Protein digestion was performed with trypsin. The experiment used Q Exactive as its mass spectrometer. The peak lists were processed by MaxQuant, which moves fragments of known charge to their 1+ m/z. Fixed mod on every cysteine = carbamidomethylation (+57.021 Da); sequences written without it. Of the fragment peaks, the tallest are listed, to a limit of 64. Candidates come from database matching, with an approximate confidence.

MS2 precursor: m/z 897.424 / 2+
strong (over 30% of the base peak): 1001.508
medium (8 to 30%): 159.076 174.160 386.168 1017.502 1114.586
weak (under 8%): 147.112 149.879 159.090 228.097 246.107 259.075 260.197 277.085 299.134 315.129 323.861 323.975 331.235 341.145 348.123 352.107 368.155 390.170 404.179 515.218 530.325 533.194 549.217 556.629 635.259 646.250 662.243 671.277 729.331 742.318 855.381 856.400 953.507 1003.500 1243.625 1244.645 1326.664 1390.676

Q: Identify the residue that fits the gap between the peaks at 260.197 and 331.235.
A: Subtraction gives 71.038, which matches the residue mass of alanine (A) (71.037).

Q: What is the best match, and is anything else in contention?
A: SASSAM(ox)ELPNEMAQALK
Chance of being right: 0.99

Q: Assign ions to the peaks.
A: y1 at 147.11; y2 at 260.20; y3 at 331.24; y5 at 530.33; y9 at 1001.51; y10 at 1114.59; y11 at 1243.63; y12 at 1390.68; b2 at 159.08; b3 at 246.11; b5 at 404.18; y12-CH4SO at 1326.66; b3-H2O at 228.10; b4-H2O at 315.13; b5-H2O at 386.17; b6-H2O at 533.19; b7-H2O at 662.24; internal M(ox)E-H2O at 259.08; internal M(ox)E at 277.09; internal PNE at 341.15; internal AM(ox)E at 348.12; internal M(ox)EL at 390.17; internal PNEMAQ at 671.28

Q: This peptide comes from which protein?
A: Acetyl-CoA carboxylase (pod-2, H2L0M0), residues 1471 to 1487.

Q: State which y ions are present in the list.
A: y1, y2, y3, y5, y9, y10, y11 and y12.